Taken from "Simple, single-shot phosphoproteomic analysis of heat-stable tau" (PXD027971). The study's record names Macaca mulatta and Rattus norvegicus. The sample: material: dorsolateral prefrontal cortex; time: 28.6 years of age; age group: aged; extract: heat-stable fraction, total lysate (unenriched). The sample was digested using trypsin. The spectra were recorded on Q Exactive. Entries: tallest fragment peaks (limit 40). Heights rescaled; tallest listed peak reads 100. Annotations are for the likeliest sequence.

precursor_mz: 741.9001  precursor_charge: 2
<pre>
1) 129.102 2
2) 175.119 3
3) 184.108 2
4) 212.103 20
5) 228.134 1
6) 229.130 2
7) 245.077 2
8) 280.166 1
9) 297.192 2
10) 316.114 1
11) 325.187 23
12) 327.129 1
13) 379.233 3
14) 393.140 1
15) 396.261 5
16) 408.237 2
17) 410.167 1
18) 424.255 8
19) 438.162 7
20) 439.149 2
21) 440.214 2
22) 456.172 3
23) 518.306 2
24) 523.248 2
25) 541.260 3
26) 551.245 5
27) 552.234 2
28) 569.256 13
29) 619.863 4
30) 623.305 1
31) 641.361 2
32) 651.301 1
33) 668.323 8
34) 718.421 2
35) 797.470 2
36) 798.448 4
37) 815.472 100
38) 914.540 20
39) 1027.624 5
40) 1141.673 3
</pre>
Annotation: {"y1": 175.119, "y4": 518.306, "y6": 718.421, "y7": 815.472, "y7 2+": 408.237, "y8": 914.540, "y9": 1027.624, "y10": 1141.673, "y11 2+": 619.863, "b2": 245.077, "b4": 456.172, "b5": 569.256, "b6": 668.323, "y7-NH3": 798.448, "b4-H2O": 438.162, "b4-NH3": 439.149, "b5-H2O": 551.245, "b5-NH3": 552.234, "b6-NH3": 651.301, "a5": 541.260, "int PN-CO": 184.108, "int PN": 212.103, "int NL": 228.134, "int PNL": 325.187, "int DPN": 327.129, "int PNLV": 424.255, "int DPNL": 440.214, "int PSITNK": 641.361}
Candidates:
  EDPNLVPSITNKR (prob. 99%)
Modifications: none | Chemical formula: C63H107N19O22 | Intensity explained: 91%